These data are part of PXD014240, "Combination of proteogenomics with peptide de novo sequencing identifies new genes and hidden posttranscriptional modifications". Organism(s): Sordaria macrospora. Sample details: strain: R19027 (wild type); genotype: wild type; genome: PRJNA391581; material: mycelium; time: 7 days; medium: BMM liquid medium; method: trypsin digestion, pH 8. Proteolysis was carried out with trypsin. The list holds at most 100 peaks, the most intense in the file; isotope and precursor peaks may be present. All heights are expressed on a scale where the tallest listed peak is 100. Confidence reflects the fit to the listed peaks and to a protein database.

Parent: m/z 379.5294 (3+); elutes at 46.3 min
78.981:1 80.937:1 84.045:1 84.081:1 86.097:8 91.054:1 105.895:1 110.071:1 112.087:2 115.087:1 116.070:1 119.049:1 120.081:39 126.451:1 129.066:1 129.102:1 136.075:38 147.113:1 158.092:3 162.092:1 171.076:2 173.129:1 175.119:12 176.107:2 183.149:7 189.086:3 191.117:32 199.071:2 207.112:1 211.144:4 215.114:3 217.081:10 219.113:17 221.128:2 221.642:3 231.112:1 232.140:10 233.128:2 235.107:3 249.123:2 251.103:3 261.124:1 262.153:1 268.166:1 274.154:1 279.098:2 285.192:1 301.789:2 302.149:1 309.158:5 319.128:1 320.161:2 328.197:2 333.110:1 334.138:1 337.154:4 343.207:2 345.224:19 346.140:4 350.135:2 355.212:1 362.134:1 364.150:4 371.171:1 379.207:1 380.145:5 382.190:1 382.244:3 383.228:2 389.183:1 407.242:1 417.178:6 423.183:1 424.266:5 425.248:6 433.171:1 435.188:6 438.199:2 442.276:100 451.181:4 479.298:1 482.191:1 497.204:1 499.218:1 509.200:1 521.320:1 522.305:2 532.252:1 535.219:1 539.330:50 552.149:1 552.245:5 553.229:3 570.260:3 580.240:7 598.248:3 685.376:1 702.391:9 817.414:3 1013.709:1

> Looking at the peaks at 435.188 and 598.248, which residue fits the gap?
Gap of 163.060 observed, consistent with residue mass 163.063 for tyrosine (Y).

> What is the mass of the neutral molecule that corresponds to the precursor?
Multiplying (m/z − 1.00728) by 3 gives a neutral mass of 1135.566 Da.

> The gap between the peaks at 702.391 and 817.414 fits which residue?
The gap amounts to 115.023; the matching residue is aspartate (D) at residue mass 115.027.

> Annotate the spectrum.
442.276 -> y(4), 539.330 -> y(5), 120.081 -> F immonium, 136.075 -> Y immonium, 191.117 -> a(2), 345.224 -> y(3), 219.113 -> b(2), 175.119 -> y(1), 232.140 -> y(2), 217.081 -> internal TD, 702.391 -> y(6), 86.097 -> L/I immonium, 580.240 -> b(5)-H2O, 183.149 -> internal PL-CO, 425.248 -> y(4)-NH3, 417.178 -> b(4)-H2O, 435.188 -> b(4), 380.145 -> internal TDY, 424.266 -> y(4)-H2O, 364.150 -> internal FTD, 346.140 -> internal FTD-H2O, 211.144 -> internal PL, 189.086 -> internal TD-CO, 221.642 -> y(4)++, 598.248 -> b(5), 251.103 -> internal DY-CO, 158.092 -> y(1)-NH3, 215.114 -> y(2)-NH3, 817.414 -> y(7), 249.123 -> internal FT, 320.161 -> b(3), 279.098 -> internal DY, 199.071 -> internal TD-H2O, 328.197 -> y(3)-NH3, 233.128 -> internal YP-CO, 112.087 -> R-NH3 immonium, 522.305 -> y(5)-NH3, 221.128 -> internal FT-CO, 261.124 -> internal YP, 231.112 -> internal FT-H2O, 302.149 -> b(3)-H2O, 268.166 -> internal PLG, 362.134 -> internal TDY-H2O

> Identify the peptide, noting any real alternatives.
* AFTDYPPLGR (0.99)

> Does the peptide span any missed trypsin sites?
Missed sites: 0.

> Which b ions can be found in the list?
b2, b3, b4 and b5.